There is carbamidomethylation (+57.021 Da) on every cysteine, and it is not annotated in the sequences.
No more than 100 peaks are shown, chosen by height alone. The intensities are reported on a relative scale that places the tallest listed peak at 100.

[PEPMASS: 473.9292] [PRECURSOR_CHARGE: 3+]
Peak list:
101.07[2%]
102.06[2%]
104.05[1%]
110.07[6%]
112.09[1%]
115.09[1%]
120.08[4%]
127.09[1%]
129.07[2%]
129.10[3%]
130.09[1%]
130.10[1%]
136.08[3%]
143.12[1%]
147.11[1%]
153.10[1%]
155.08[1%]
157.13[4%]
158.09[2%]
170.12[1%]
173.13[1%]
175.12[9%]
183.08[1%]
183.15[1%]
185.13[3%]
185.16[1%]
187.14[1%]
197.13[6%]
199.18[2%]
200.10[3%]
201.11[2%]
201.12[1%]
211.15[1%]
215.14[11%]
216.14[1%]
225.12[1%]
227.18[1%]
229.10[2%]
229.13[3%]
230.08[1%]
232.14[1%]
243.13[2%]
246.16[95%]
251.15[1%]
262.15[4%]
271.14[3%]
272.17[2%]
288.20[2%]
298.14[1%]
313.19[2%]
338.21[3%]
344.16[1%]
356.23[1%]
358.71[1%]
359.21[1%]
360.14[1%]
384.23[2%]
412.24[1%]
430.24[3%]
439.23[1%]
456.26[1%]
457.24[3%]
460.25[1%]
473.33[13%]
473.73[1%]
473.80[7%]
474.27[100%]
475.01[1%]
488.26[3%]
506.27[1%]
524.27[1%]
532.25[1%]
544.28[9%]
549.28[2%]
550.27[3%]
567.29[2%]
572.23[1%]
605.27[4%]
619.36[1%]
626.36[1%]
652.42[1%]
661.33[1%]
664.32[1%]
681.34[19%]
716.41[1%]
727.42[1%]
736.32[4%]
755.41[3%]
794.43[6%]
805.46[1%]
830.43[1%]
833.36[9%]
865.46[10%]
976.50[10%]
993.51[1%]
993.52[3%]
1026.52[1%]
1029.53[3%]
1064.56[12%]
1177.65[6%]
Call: EILAQAIHNASPR
How sure: 0.99
Modified residues: none; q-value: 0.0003; Observed mass: 1418.766 Da; Residues whose order the peaks leave open: E1-I2
Explained peaks: 681.34 = y6, 1064.56 = y10, 215.14 = a2, 865.46 = y8, 976.50 = y9-NH3, 544.28 = y5, 175.12 = y1, 1177.65 = y11, 794.43 = y7, 110.07 = immonium H, 488.26 = y9-H2O^2, 993.52 = y9, 271.14 = int. AQA, 430.24 = y4, 338.21 = b3-H2O, 243.13 = b2, 313.19 = int. LAQ, 101.07 = immonium Q, 384.23 = int. LAQA, 158.09 = y1-NH3, 102.06 = a1, 272.17 = y2, 216.14 = a2 M+1, 359.21 = y3, 626.36 = b6, 225.12 = b2-H2O, 524.27 = y10-NH3^2, 112.09 = immonium R-NH3, 664.32 = y6-NH3, 412.24 = y4-H2O

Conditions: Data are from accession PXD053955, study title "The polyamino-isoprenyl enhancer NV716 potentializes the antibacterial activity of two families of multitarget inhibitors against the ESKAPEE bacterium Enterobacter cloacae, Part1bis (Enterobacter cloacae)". Species of origin: Enterobacter cloacae. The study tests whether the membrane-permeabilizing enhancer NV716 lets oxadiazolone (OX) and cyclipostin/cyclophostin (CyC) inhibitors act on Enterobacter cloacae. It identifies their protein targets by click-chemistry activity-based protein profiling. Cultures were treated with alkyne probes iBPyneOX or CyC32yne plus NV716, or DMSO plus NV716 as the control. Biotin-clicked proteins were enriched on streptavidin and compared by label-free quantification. The sample: strain: ATCC 23355; material: cell lysate; extract: streptavidin enrichment of click-labelled proteins. The protease used was trypsin. The instrument was Q Exactive Plus. Note that fragments of known charge are reported as if singly charged.